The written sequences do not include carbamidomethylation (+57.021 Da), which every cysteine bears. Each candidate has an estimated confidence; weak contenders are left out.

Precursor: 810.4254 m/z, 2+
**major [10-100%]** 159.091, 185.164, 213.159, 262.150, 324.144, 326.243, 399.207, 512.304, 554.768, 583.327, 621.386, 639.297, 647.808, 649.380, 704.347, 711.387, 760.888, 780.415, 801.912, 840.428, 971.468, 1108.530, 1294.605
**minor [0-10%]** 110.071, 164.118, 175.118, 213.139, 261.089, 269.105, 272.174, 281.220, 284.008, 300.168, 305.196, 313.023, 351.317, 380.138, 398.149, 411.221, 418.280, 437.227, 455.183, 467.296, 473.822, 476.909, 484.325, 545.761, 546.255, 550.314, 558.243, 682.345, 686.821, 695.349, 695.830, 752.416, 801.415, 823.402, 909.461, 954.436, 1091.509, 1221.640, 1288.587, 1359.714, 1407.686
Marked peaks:
y1+ +R 175.118
y2+ +S 262.150
y3+ +H 399.207
y5+ +AI 583.327
y6+ +Q 711.387
y7+ +E 840.428
y8+ +M 971.468
y9+ +H 1108.530
y9++ 554.768
y10+ +W 1294.605
y10++ 647.808
y11+ +L 1407.686
y11++ 704.347
y12++ +L 760.888
b2+ +VL 213.159
b3+ +L 326.243
b5+ +WH 649.380
b6+ +M 780.415
b7+ +E 909.461
b10+ +QAI 1221.640
y7-NH3+ 823.402
y8-NH3+ 954.436
y9-NH3+ 1091.509
y9-H2O++ 545.761
y9-NH3++ 546.255
y10-NH3++ 639.297
y11-H2O++ 695.349
y11-NH3++ 695.830
a2+ 185.164
a5+ 621.386
p-H2O++ 801.415
p-NH3++ 801.912
internal ME 261.089
internal HM 269.105
internal LW-CO 272.174
internal LW 300.168
internal WH 324.144
internal HME-H2O 380.138
internal HME 398.149
internal LWH 437.227
internal WHM 455.183
internal LLWH 550.314
H immonium 110.071
W immonium 159.091
Top candidate: VLLWHMEQAIHSR
Reliability: firm, 99%
Competing matches: n/a
PTMs: none
Chemical formula: C73H114N22O18S
Calculated mass: 1618.8402 Da
Intensity explained: 94%
Protein: DDB1- and CUL4-associated factor 5 (DCAF5, Q96JK2)
Taxon: Homo sapiens
Precursor neutral mass: 1618.836 Da
Stretches of unproven order: A9-I10

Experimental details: Sample: Homo sapiens. Proteins were digested with trypsin. Note that fragmentation was by HCD.